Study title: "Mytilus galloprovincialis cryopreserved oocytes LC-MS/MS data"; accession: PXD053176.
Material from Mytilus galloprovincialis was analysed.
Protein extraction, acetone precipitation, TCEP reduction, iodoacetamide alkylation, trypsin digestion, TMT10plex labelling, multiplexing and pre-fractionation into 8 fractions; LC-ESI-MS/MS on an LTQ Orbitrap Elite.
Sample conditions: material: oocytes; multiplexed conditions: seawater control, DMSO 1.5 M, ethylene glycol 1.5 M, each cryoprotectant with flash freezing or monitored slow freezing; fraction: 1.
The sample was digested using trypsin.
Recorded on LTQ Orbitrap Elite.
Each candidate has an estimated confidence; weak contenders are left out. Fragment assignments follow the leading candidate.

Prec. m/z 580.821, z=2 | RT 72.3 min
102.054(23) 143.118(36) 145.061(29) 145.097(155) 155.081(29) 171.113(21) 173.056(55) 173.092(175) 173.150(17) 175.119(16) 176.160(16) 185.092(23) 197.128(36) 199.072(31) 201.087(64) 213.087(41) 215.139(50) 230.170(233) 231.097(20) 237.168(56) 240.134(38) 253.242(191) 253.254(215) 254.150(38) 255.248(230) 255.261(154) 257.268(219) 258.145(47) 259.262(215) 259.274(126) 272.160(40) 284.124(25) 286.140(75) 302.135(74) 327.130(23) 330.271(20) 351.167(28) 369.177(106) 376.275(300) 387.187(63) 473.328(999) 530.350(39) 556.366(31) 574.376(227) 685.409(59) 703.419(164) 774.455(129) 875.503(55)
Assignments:
* 473.328 = y2
* 376.275 = y1
* 230.170 = cleaved tag
* 574.376 = y3
* 173.092 = internal TA
* 703.419 = y4
* 145.097 = internal TA-CO
* 774.455 = y5
* 369.177 = b4-H2O
* 286.140 = b3
* 302.135 = internal TAE
* 201.087 = internal AE
* 387.187 = b4
* 685.409 = y4-H2O
* 173.056 = b2
* 875.503 = y6
* 215.139 = internal IT
* 258.145 = a3
* 213.087 = internal ET-H2O
* 272.160 = internal GIT
* 254.150 = internal GIT-H2O
* 143.118 = internal GI-CO
* 197.128 = internal IT-H2O
* 556.366 = y3-H2O
* 155.081 = internal TA-H2O
* 145.061 = a2
* 284.124 = internal TAE-H2O
* 102.054 = imm(E)
* 171.113 = internal GI
* 231.097 = internal ET
Potential peptides: {"DGITAETPK[TMT6plex]": "firm, 99%"}
Modifications: a TMT 6/10/11-plex tag on K9
Molecular formula: C47[13C]4H86N11[15N]O18
Calculated mass: 1159.6288 Da
Intensity explained: 67%
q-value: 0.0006
From protein: Vitellogenin domain-containing protein (MGAL_10B068583, A0A8B6DJL7)
Location: 200-208
Residues whose order the peaks leave open: D1-G2